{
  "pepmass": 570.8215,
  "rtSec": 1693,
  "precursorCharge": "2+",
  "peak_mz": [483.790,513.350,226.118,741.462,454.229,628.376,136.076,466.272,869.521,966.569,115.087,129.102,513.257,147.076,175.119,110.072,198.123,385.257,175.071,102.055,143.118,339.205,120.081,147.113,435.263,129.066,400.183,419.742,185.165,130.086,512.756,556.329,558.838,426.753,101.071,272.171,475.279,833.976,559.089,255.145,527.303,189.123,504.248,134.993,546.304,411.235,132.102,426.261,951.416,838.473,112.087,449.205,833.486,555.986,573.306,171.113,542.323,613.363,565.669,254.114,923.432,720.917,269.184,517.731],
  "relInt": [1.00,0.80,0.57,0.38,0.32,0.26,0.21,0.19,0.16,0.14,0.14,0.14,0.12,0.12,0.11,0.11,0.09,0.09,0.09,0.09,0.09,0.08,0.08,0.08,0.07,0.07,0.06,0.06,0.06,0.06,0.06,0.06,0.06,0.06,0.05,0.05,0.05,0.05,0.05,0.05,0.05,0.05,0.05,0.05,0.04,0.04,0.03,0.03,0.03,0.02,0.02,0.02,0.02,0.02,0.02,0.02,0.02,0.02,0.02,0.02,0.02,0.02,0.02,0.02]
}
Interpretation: SSPQLDPLRK 0.99
Modifications: none
Elemental formula: C49H85N15O16
Mass error: -1.2 ppm
Backbone bonds with an ion: 7 of 9
From protein: Protein LSM14 homolog A (Lsm14a, Q8K2F8)
Position in protein: 182-191
Neutral mass: 1139.628 Da
Order not shown by the fragments: P7-R9
Fragment assignments: 483.790 y8^2, 513.350 y4, 226.118 PQ internal, 741.462 y6, 454.229 PQLD internal, 628.376 y5, 869.521 y7, 966.569 y8, 129.102 y1-18, 147.076 a2, 198.123 PQ-28 internal, 175.071 b2, 339.205 PQL internal, 147.113 y1, 435.263 y7^2, 400.183 b4, 130.086 y1-17, 426.753 y7-17^2, 101.071 Q immonium, 475.279 y8-17^2, 527.303 y9^2, 426.261 y7-18^2, 112.087 R-17 immonium, 254.114 b3-18

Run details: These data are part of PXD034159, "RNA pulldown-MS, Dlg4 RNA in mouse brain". Species sampled: Mus musculus. Experimental condition: material: brain lysate; extract: RNA pulldown eluate (biotin elution). Digestion enzyme: trypsin. These spectra were measured on Q Exactive HF.